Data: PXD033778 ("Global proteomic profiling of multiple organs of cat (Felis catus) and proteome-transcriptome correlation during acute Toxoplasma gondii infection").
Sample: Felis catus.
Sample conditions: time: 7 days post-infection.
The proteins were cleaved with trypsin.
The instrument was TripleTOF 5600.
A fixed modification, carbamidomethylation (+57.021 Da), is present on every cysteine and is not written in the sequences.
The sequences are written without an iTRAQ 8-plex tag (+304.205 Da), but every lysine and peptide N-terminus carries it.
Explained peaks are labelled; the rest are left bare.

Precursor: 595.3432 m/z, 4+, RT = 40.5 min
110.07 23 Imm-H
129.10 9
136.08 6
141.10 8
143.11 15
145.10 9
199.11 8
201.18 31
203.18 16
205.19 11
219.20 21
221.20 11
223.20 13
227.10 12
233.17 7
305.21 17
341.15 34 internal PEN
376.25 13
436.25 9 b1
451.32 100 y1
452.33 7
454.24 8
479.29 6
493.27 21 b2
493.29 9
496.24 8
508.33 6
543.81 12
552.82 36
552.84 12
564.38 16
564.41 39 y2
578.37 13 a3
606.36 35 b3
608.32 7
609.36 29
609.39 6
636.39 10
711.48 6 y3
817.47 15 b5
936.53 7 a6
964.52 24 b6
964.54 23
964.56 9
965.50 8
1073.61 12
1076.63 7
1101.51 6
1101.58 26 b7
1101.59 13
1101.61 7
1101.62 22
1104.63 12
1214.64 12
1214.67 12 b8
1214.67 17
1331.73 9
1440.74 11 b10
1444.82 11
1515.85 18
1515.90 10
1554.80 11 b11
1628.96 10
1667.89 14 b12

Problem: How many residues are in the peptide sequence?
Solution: 15 amino acid residues.

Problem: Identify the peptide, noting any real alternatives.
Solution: MGLPNFHIPENLFLK [0.99]